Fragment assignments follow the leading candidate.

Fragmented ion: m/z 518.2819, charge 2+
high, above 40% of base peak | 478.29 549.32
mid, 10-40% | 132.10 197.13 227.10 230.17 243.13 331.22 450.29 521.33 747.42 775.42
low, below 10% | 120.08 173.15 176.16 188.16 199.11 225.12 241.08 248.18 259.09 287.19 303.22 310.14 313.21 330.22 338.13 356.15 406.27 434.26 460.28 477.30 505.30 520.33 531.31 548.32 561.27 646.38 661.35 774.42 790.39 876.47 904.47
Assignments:
132.10  y1+ +I
331.22  b1+ +[TMT6plex]-T
478.29  b2+ +F
549.32  b3+ +A
646.38  b4+ +P
775.42  b5+ +E
904.47  b6+ +E
243.13  y2-H2O+
460.28  b2-H2O+
531.31  b3-H2O+
303.22  a1+
450.29  a2+
521.33  a3+
747.42  a5+
876.47  a6+
199.11  PE-CO internal
227.10  PE internal
241.08  EE-H2O internal
259.09  EE internal
338.13  PEE-H2O internal
356.15  PEE internal
120.08  F immonium
230.17  intact tag
First choice: [TMT6plex]-TFAPEEI (prob. 99%)
Mods: a TMT 6/10/11-plex tag on the N-terminus
Chemical formula: C45[13C]4H75N8[15N]O15
Calculated monoisotopic mass: 1034.5487 Da
Precursor mass error: +0.5 ppm
Cleavages seen: 6 of 6
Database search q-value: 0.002
Protein's organism: Homo sapiens
Observed mass: 1034.549 Da
Termini: one end was not made by the enzyme
Residues the ladder does not order: none

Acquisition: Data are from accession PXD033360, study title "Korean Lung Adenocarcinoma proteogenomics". The sample is from Homo sapiens. Sample details: material: lung tissue; clinical group: never-smoker lung adenocarcinoma without EGFR or ALK alteration; extract: tryptic peptides, high-pH reversed-phase fraction, global proteome; fraction: 24. Protein cleavage by trypsin. Note that the data were acquired on Q Exactive with HCD fragmentation.